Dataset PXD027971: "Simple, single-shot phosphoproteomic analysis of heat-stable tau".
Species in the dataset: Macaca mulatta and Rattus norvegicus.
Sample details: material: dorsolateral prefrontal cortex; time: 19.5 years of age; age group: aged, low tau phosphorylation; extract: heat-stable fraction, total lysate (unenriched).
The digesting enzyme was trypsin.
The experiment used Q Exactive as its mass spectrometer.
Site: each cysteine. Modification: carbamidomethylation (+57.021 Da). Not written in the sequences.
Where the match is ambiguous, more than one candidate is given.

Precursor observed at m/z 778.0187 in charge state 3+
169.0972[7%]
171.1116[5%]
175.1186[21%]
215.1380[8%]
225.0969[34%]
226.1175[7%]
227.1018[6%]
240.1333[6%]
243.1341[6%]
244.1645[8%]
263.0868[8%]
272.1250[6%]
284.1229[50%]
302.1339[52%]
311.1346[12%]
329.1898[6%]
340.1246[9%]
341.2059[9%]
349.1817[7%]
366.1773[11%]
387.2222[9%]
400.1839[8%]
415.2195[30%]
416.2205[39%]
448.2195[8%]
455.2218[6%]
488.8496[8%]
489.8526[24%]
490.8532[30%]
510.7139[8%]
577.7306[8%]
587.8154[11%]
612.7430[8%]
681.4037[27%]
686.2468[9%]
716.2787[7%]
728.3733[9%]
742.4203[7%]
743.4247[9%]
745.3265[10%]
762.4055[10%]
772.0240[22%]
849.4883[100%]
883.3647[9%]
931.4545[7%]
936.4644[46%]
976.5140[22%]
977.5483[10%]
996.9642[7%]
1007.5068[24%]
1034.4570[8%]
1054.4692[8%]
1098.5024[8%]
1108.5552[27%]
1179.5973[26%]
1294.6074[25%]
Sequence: HSDSGSDSKHDATASSSSAAATVR
P(correct): 0.90
Mods: none
Molecular formula: C90H146N32O41
Theoretical neutral mass: 2331.0323 Da
Precursor error: +0.8 ppm
Intensity explained: 37%
Backbone bonds with an ion: 10 of 23
Measured neutral mass: 2331.034 Da
Order taken from the database: H1-S2, S4-D7, S8-H10, S17-V23
Ions assigned:
169.0972[7%] ?
171.1116[5%] ?
175.1186[21%] y_1
215.1380[8%] ?
225.0969[34%] b_2
226.1175[7%] ?
227.1018[6%] ?
240.1333[6%] ?
243.1341[6%] ?
244.1645[8%] ?
263.0868[8%] ?
272.1250[6%] ?
284.1229[50%] ?
302.1339[52%] ?
311.1346[12%] ?
329.1898[6%] y_7-H2O(2+)
340.1246[9%] b_3
341.2059[9%] ?
349.1817[7%] ?
366.1773[11%] ?
387.2222[9%] ?
400.1839[8%] ?
415.2195[30%] ?
416.2205[39%] y_9-H2O(2+)
448.2195[8%] ?
455.2218[6%] ?
488.8496[8%] ?
489.8526[24%] ?
490.8532[30%] ?
510.7139[8%] b_10-H2O(2+)
577.7306[8%] ?
587.8154[11%] ?
612.7430[8%] b_12(2+)
681.4037[27%] ?
686.2468[9%] b_7
716.2787[7%] ?
728.3733[9%] ?
742.4203[7%] ?
743.4247[9%] ?
745.3265[10%] ?
762.4055[10%] y_8
772.0240[22%] precursor-H2O(3+)
849.4883[100%] ?
883.3647[9%] b_9-H2O
931.4545[7%] ?
936.4644[46%] y_10
976.5140[22%] ?
977.5483[10%] ?
996.9642[7%] y_21(2+)
1007.5068[24%] y_11
1034.4570[8%] ?
1054.4692[8%] y_22(2+)
1098.5024[8%] ?
1108.5552[27%] y_12
1179.5973[26%] y_13
1294.6074[25%] y_14